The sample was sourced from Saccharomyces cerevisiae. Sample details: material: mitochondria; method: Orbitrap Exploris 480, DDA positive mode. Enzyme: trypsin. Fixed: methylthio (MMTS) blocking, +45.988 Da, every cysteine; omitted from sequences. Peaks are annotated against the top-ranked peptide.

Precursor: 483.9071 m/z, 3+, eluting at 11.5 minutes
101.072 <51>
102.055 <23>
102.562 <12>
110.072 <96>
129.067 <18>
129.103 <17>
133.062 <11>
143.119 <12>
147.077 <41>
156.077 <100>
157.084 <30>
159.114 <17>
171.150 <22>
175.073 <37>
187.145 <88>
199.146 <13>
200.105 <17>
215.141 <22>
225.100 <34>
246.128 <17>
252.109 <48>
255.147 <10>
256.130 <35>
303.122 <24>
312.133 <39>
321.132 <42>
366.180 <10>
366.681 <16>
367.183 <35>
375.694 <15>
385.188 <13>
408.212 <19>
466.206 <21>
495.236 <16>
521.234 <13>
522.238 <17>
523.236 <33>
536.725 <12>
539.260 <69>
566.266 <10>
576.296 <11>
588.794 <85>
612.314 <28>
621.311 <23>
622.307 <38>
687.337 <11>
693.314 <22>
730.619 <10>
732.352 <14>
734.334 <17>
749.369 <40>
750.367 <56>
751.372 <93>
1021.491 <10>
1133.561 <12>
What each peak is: y1 +H 156.08; y3 +TQ 385.19; y6 +GGI 612.31; y7 +H 749.37; y10++ +AQE 539.26; y11++ +V 588.79; b2 +SS 175.07; y7-NH3 732.35; y7-H2O++ 366.18; y7-NH3++ 366.68; b3-H2O 256.13; a2 147.08; HGG internal 252.11; AQEH internal 466.21; imm Q 101.07; imm E 102.06; imm H 110.07
Possible identities:
- SSVVAQEHGGITQH, 99%
Modifications: none | Elemental formula: C60H96N20O22 | Theoretical neutral mass: 1448.7008 Da | Cleavages seen: 7 of 13 | Order not shown by the fragments: A5-E7, G9-I11, T12-Q13